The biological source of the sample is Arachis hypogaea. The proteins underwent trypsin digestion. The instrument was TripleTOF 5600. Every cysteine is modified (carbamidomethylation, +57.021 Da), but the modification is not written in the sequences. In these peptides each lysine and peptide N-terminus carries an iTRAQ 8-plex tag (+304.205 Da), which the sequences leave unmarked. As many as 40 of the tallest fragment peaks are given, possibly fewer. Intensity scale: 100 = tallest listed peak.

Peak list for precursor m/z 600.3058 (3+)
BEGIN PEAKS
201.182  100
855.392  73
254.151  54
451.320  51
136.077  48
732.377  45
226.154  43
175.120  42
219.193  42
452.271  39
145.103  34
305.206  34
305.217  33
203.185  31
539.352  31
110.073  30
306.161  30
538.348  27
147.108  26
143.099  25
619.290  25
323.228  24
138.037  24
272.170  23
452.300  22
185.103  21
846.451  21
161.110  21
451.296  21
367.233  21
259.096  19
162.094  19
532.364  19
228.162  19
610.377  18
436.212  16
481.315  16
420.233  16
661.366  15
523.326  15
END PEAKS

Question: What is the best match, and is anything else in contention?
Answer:
#1 FAGCDVLLSPEMR (very strong, 99%)

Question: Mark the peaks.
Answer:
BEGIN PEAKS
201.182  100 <unknown>
855.392  73 <unknown>
254.151  54 <unknown>
451.320  51 <unknown>
136.077  48 <unknown>
732.377  45 <y6>
226.154  43 <unknown>
175.120  42 <y1>
219.193  42 <unknown>
452.271  39 <unknown>
145.103  34 <unknown>
305.206  34 <unknown>
305.217  33 <intact tag>
203.185  31 <unknown>
539.352  31 <unknown>
110.073  30 <unknown>
306.161  30 <y2>
538.348  27 <unknown>
147.108  26 <unknown>
143.099  25 <unknown>
619.290  25 <y5>
323.228  24 <unknown>
138.037  24 <unknown>
272.170  23 <unknown>
452.300  22 <unknown>
185.103  21 <unknown>
846.451  21 <unknown>
161.110  21 <unknown>
451.296  21 <unknown>
367.233  21 <unknown>
259.096  19 <unknown>
162.094  19 <unknown>
532.364  19 <unknown>
228.162  19 <unknown>
610.377  18 <unknown>
436.212  16 <unknown>
481.315  16 <unknown>
420.233  16 <unknown>
661.366  15 <unknown>
523.326  15 <b2>
END PEAKS

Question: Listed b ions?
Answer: b2.

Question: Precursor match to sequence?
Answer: The mass error is -5.8 ppm, as the calculated m/z is 600.3093.

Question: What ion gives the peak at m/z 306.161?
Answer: Peak m/z 306.161 -> y2: the last 2 residues (MR), charge 1+.